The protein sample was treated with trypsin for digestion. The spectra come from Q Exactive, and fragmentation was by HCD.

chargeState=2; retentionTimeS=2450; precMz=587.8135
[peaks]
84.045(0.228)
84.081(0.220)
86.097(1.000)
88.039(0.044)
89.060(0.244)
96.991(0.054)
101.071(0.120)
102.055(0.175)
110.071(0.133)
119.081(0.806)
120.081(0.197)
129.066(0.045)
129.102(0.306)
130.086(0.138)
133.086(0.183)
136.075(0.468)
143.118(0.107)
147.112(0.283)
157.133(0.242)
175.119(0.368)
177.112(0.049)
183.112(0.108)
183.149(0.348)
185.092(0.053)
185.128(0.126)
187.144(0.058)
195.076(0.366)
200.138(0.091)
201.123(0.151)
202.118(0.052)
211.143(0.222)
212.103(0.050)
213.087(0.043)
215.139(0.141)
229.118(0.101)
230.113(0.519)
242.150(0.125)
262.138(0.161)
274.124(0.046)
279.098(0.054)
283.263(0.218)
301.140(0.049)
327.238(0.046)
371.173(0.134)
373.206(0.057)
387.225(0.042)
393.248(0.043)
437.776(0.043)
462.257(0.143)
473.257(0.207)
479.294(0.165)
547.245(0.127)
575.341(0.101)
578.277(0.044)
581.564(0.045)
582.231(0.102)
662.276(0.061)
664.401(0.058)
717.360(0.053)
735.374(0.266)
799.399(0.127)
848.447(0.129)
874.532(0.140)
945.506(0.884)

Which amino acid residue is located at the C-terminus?
Lysine, K.

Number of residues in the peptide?
It contains 10 residues.

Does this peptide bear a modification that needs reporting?
Yes, modified as follows: carbamidomethylation on C5.

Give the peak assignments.
84.05 = Q-NH3 immonium, 84.08 = K-NH3 immonium, 86.10 = L/I immonium, 88.04 = D immonium, 101.07 = Q immonium, 129.10 = y1-H2O, 130.09 = y1-NH3, 147.11 = y1, 202.12 = a2, 212.10 = b2-H2O, 213.09 = b2-NH3, 230.11 = b2, 262.14 = y2, 371.17 = internal PIC[+57.0215], 462.26 = y4, 473.26 = y8++, 575.34 = y5, 717.36 = y6-H2O, 735.37 = y6, 848.45 = y7, 945.51 = y8

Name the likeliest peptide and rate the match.
TQPIC[+57.0215]LSLDK
Match probability: 99%
Lower-ranked matches: -

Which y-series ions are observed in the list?
y1, y2, y4, y5, y6, y7 and y8.